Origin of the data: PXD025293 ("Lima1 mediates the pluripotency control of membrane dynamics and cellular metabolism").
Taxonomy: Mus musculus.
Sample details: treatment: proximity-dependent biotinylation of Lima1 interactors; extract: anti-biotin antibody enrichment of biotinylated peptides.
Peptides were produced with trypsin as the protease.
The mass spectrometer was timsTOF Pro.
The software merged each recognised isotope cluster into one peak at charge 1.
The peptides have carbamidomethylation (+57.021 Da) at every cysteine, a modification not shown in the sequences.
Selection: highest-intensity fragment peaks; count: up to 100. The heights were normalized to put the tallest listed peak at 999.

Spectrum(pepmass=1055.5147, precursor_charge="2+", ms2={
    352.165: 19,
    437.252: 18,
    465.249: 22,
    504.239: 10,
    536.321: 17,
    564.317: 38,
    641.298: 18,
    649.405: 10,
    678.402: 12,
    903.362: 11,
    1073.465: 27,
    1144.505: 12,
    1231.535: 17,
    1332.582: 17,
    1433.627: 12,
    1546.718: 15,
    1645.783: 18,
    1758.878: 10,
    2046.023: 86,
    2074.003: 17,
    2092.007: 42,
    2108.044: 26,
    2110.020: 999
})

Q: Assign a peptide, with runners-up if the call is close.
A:
1) FGFIVLTTSAGIM(ox)DHEEAR (0.99)

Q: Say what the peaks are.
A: {"352.165": "b3", "437.252": "a4", "465.249": "b4", "504.239": "y4", "536.321": "a5", "564.317": "b5", "641.298": "y5", "903.362": "y7", "1073.465": "y9", "1144.505": "y10", "1231.535": "y11", "1332.582": "y12", "1433.627": "y13", "1546.718": "y14", "1645.783": "y15", "1758.878": "y16", "2110.020": "prec"}